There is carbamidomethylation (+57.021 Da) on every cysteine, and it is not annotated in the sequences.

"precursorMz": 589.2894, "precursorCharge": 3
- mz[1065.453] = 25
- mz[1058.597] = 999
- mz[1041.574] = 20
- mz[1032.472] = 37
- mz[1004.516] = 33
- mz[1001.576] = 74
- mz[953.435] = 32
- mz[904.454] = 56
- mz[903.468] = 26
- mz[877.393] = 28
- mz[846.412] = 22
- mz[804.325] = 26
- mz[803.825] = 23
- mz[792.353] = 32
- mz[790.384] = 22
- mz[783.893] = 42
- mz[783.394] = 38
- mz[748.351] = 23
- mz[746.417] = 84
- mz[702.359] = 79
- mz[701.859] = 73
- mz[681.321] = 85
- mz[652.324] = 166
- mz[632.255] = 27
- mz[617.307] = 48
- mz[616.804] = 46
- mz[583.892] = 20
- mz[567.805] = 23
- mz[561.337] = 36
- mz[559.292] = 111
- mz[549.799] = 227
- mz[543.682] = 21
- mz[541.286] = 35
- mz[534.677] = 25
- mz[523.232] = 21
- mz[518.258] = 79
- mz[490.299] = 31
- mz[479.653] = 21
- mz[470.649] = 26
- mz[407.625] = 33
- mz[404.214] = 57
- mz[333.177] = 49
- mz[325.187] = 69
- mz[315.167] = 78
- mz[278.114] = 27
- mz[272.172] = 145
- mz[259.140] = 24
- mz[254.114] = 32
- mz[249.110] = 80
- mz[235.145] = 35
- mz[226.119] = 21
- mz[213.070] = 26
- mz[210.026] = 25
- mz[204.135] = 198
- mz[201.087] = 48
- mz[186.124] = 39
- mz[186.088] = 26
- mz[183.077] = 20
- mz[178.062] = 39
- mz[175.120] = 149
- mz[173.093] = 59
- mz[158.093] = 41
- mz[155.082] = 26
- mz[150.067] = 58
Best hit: EAYVADGRPYGSVEPR (confidence 99%)
Modified residues: none
Error: +1.8 ppm
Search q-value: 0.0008
Peak annotations: 175.120 is y1 +R, 272.172 is y2 +P, 904.454 is y8, 559.292 is y10++ +GR, 616.804 is y11++ +D, 652.324 is y12++ +A, 701.859 is y13++ +V, 783.394 is y14++ +Y, 201.087 is b2 +EA, 158.093 is y1-NH3, 183.077 is b2-H2O, 173.093 is a2, 617.307 is y11++ iso1, 702.359 is y13++ iso1, 783.893 is y14++ iso1

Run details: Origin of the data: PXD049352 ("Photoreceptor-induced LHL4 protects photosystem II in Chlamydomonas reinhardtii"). The analysed material came from Chlamydomonas reinhardtii. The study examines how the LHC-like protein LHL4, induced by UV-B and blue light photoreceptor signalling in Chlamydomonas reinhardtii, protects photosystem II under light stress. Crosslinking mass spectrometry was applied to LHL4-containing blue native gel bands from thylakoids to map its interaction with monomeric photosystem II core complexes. Proteins were cut into peptides with trypsin. The instrument was Orbitrap Exploris 480.